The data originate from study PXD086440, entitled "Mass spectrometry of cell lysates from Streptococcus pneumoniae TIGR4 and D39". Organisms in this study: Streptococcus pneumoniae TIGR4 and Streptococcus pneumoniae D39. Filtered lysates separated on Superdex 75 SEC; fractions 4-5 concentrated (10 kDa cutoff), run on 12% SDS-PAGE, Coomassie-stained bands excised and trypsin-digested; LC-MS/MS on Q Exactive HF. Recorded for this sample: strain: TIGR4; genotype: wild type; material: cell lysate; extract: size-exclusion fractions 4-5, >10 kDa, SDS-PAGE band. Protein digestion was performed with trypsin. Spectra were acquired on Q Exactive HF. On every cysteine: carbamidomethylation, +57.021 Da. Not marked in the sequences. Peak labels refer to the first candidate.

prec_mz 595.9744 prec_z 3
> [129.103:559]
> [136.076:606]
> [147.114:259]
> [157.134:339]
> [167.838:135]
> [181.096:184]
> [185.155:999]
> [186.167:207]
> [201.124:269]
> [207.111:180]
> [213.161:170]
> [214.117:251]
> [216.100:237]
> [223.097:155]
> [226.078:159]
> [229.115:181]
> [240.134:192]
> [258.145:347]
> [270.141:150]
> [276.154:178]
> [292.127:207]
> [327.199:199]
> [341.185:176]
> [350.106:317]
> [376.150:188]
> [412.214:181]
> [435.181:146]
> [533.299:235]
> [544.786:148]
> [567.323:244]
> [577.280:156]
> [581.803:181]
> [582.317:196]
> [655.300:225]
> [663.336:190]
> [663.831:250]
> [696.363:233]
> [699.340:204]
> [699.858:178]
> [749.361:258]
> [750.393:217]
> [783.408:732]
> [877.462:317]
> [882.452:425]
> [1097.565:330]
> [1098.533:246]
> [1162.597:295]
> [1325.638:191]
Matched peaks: 147.114 y1 +K, 567.323 y4 +TYR, 696.363 y5 +E, 783.408 y6 +S, 882.452 y7 +V, 1097.565 y9 +SQ, 201.124 b2 +IS, 129.103 y1-H2O, 350.106 internal-SM[+15.9949]D, 136.076 Imm-Y
Candidate: ISM[+15.9949]DILSQVSETYRK [near certain]
PTMs: oxidation on M3 | Chemical formula: C76H128N20O27S | Theoretical neutral mass: 1784.8979 Da | Precursor mass error: +2.0 ppm | Bond coverage: 7 of 14 | Source protein: Isoleucine--tRNA ligase (ileS, Q04JB0) | Residues: 633-647 | Organism: Streptococcus pneumoniae | Measured neutral mass: 1784.901 Da | Order not fixed by the main ion series: I1-S2, M3-L6, S7-Q8, T12-R14